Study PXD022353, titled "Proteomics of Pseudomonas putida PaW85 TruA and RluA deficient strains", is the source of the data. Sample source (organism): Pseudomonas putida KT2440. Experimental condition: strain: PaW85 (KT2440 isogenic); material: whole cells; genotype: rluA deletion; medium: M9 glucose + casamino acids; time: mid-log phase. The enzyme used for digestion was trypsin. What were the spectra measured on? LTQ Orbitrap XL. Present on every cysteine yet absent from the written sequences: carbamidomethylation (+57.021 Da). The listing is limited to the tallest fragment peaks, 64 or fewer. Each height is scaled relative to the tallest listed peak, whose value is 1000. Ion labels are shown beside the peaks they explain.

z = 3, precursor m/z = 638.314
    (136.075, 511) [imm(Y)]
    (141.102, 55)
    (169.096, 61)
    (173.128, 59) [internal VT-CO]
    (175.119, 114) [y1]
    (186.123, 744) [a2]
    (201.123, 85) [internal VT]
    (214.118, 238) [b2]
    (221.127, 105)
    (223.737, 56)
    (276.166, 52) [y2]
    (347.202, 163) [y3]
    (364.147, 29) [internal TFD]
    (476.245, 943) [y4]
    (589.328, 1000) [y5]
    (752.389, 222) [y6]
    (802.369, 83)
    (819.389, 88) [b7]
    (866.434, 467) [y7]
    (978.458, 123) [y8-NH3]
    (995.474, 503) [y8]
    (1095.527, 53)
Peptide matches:
#1 NVTFDELVENYIEATR (99%)
Calculated monoisotopic mass: 1911.9214 Da